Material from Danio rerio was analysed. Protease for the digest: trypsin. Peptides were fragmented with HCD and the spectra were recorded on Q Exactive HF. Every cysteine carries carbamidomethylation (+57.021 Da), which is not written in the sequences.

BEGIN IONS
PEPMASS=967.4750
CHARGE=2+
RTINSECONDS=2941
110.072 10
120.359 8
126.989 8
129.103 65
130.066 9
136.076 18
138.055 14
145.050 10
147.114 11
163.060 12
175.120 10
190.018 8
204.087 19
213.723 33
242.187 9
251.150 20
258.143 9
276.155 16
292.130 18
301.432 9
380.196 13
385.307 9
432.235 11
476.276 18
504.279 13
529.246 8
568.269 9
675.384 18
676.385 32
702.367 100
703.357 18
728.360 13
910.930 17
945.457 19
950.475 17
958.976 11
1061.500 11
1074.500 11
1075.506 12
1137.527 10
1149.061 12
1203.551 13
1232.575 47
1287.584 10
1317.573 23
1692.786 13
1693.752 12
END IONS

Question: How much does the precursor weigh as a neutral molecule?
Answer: From (m/z − 1.00728) × 2 we get 1932.935 Da.

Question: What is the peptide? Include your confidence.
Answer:
1. IKDFLNEEGADPESIEK: high

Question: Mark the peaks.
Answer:
147.114,y1
276.155,y2
476.276,y4
702.367,y6
945.457,y9
1074.500,y10
1203.551,y11
1317.573,y12
1692.786,y15
910.930,y16^2+
242.187,b2
504.279,b4
1232.575,b11
129.103,y1-18
258.143,y2-18
529.246,y10-17^2+
958.976,precursor-17^2+
1075.506,y10 13C

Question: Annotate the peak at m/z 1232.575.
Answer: The peak at m/z 1232.575 belongs to b11, i.e. the first 11 residues (IKDFLNEEGAD), charge 1+.